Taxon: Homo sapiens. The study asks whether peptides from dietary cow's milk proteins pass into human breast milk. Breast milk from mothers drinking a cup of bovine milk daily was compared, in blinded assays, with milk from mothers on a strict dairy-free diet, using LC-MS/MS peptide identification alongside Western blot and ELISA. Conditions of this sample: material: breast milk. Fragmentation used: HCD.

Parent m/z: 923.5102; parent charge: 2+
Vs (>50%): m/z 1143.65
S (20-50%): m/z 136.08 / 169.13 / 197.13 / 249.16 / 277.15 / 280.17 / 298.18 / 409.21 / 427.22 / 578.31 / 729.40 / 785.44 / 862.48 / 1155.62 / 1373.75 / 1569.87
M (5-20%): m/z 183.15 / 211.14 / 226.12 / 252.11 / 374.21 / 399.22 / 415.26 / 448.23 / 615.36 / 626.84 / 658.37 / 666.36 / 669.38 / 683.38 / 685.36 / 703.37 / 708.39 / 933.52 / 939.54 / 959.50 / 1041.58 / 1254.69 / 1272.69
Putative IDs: {"IYPVTQ[Deamidated]PLAPVHNPISV": 0.99}
PTMs: deamidation on Q6
Chemical formula: C87H136N20O24
Explained intensity: 78%
Source protein: Beta-casein (CSN2, P05814)
Organism: Homo sapiens
Measured neutral mass: 1845.006 Da
Order not shown by the fragments: I1-Y2, P7-L8, P10-V11, H12-N13, P14-V17
Ions assigned:
* 415.26 = y4
* 666.36 = y6 +HN
* 862.48 = y8 +PV
* 933.52 = y9 +A
* 1143.65 = y11 +PL
* 1272.69 = y12 +Q[Deamidated]
* 1373.75 = y13 +T
* 1569.87 = y15 +PV
* 785.44 = y15^2
* 277.15 = b2 +IY
* 374.21 = b3 +P
* 703.37 = b6 +VTQ[Deamidated]
* 1254.69 = y12-H2O
* 685.36 = b6-H2O
* 249.16 = a2
* 169.13 = internal PV-CO
* 183.15 = internal PL-CO
* 197.13 = internal PV
* 211.14 = internal PL
* 252.11 = internal HN
* 280.17 = internal PVT-H2O
* 298.18 = internal PVT
* 427.22 = internal PVTQ[Deamidated]
* 448.23 = internal PVHN
* 615.36 = internal PLAPVH
* 658.37 = internal PVHNPI
* 136.08 = imm Y